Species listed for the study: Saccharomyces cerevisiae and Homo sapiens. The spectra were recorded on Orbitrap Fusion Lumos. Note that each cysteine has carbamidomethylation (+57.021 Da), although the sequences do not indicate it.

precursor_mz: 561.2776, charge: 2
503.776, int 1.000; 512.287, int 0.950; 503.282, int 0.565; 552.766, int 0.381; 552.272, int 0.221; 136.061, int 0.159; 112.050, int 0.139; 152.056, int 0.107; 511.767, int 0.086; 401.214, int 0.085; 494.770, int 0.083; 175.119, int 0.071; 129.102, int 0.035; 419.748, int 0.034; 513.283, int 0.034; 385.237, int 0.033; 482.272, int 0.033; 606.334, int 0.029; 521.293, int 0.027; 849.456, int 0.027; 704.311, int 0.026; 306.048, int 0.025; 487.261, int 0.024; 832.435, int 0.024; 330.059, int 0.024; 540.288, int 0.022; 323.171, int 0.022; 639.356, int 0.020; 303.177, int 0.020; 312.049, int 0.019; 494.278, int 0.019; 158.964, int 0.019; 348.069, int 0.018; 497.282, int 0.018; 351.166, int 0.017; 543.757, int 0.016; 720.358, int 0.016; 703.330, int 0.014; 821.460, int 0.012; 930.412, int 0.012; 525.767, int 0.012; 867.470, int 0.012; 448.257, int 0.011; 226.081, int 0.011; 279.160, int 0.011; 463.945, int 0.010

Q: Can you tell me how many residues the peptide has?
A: 9 residues in total.

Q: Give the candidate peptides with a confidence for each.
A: QGS[Phospho]LVRPER (0.99)

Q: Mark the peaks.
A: 175.119 -> y1 +R; 401.214 -> y3 +PE; 279.160 -> y4 2+ +R; 385.237 -> y6 2+ +LV; 540.288 -> y4-NH3; 639.356 -> y5-NH3; 419.748 -> y7-H3PO4 2+; 448.257 -> y8-H3PO4 2+; 703.330 -> b6-H2O; 704.311 -> b6-NH3; 849.456 -> b8-H3PO4; 930.412 -> b8-NH3; 512.287 -> parent-H3PO4 2+; 552.272 -> parent-H2O 2+; 552.766 -> parent-NH3 2+; 482.272 -> int(VRPE)

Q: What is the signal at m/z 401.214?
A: It is y3 at m/z 401.214: the last 3 residues (PER), charge 1+.

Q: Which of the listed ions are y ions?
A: y1, y3, y4 and y6.

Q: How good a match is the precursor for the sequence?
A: m/z (calc) = 561.2768; error = +1.4 ppm.